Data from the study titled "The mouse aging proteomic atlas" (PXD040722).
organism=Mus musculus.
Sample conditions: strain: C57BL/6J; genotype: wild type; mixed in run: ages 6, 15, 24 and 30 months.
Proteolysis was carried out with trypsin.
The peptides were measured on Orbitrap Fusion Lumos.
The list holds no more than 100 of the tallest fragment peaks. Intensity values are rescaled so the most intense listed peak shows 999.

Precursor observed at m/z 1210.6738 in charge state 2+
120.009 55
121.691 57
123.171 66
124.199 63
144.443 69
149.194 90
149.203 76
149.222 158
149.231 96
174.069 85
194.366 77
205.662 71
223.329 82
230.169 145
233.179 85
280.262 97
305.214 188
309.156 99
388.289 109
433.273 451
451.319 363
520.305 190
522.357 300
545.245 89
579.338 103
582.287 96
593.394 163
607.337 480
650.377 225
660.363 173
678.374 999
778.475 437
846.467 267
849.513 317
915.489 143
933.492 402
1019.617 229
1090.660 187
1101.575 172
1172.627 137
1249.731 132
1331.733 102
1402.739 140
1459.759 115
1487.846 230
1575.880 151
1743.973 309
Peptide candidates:
  (tmtpro)-QSSAPASPAASAAGLAGQAAK(tmtpro), probability 99%
Mods: a TMTpro tag on the N-terminus and a TMTpro tag on K21; Chemical formula: C91[13C]14H176N26[15N]4O34; Monoisotopic mass: 2419.3316 Da; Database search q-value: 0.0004; Protein match: Calcium/calmodulin-dependent protein kinase II gamma (Camk2g, A0A286YCW8); Position in protein: 87-107; Taxon: Mus musculus
Marked peaks:
y1	451.319
y2	522.357
y3	593.394
y5	778.475
y6	849.513
y8	1019.617
y9	1090.660
y14	1487.846
b1	433.273
b2	520.305
b3	607.337
b4	678.374
b6	846.467
b7	933.492
b10	1172.627
b4-H2O	660.363
b7-H2O	915.489
a3	579.338
a4	650.377
cleaved tag	305.214